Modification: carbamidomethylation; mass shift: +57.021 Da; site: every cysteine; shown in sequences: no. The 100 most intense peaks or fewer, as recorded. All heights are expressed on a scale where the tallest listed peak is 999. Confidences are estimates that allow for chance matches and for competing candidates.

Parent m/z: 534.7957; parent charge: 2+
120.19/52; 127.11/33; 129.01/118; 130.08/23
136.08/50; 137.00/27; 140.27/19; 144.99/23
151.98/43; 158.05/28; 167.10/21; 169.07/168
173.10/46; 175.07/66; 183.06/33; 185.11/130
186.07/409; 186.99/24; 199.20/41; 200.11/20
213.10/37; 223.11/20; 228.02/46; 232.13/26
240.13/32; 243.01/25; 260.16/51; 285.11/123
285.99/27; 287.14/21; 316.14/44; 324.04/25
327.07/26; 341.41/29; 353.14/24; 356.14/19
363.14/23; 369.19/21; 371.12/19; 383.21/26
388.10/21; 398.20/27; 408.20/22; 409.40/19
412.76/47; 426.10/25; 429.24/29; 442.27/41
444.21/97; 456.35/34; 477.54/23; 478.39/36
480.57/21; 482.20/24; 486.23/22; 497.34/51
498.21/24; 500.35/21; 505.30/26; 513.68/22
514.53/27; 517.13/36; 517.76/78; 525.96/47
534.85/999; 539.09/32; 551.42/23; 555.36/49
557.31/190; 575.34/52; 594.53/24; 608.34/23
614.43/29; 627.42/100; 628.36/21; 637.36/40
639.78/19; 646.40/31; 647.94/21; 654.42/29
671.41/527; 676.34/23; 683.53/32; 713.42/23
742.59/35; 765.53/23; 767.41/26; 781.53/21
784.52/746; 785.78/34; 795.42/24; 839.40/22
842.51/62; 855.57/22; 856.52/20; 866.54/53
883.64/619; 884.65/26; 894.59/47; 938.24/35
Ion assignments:
m/z 185.11: y1 +R(+10.01)
m/z 316.14: y2 +M
m/z 444.21: y3 +Q
m/z 557.31: y4 +I
m/z 671.41: y5 +N
m/z 784.52: y6 +L
m/z 883.64: y7 +V
m/z 186.07: b2 +GQ
m/z 285.11: b3 +V
m/z 398.20: b4 +L
m/z 167.10: y1-18
m/z 767.41: y6-17
m/z 169.07: b2-17
m/z 608.34: b6-17
m/z 158.05: a2
m/z 884.65: y7+i
Candidate sequences:
- GQVLNIQMR(+10.01) - confident, 99%
Modifications: a heavy SILAC label on R9 | Chemical formula: C38[13C]6H79N11[15N]4O13S | Theoretical neutral mass: 1067.5785 Da | Error: -1.6 ppm | Share of listed intensity explained: 46% | Bond coverage: 7 of 8 | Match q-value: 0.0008 | From protein: Lupus La protein (SSB, P05455) | Protein's organism: Homo sapiens | Observed mass: 1067.577 Da | Residues the ladder does not order: G1-Q2

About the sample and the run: Taxonomy: Homo sapiens. Experimental condition: strain: HEK293 Flp-In T-REx; material: whole cell lysate; medium: SILAC DMEM high glucose with 10% dialyzed FBS; time: 72 h after siRNA transfection; silac mix: TRABD siRNA versus non-targeting siRNA. The digestion used trypsin. The fragmentation method was HCD, and the measurements were made on Orbitrap Ascend. Fragment m/z values are accurate only to about 0.5.